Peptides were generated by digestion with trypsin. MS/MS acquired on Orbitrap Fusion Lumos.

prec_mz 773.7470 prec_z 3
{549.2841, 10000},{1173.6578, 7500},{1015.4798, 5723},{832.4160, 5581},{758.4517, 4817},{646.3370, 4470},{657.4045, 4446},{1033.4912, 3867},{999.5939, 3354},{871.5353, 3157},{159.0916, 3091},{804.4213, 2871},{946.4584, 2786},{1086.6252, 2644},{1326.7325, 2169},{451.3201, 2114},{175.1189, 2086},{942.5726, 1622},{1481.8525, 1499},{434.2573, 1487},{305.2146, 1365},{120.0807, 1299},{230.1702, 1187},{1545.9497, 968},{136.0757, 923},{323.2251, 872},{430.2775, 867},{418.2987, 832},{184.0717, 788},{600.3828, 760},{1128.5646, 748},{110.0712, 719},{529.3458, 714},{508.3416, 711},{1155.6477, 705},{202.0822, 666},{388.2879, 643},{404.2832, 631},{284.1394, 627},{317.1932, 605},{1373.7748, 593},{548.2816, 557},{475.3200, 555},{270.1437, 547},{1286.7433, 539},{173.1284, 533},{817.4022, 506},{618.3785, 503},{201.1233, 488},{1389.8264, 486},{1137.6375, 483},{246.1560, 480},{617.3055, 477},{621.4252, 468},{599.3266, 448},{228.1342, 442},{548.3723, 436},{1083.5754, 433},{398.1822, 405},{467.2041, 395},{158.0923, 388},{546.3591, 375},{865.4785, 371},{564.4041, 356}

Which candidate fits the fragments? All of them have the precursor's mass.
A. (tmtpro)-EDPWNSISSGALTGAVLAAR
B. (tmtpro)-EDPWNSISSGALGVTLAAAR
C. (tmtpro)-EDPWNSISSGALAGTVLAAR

(tmtpro)-EDPWNSISSGALTGAVLAAR, labeled A.

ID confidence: 99%
Ion assignments: y1-NH3 (158.0923), imm. W (159.0916), internal SI-CO (173.1284), y1 (175.1189), internal NS-H2O (184.0717), internal SI (201.1233), internal NS (202.0822), internal GAV (228.1342), y2 (246.1560), internal PW (284.1394), tag ion (305.2146), y3 (317.1932), internal PWN (398.1822), y4 (430.2775), b1 (434.2573), y5 (529.3458), b2 (549.2841), y6 (600.3828), b3 (646.3370), y7 (657.4045), y8 (758.4517), a4 (804.4213), b4 (832.4160), y9 (871.5353), y10 (942.5726), b5 (946.4584), y11 (999.5939), b6-H2O (1015.4798), b6 (1033.4912), y12 (1086.6252), b7-H2O (1128.5646), y13-H2O (1155.6477), y13 (1173.6578), y14 (1286.7433), y15 (1373.7748)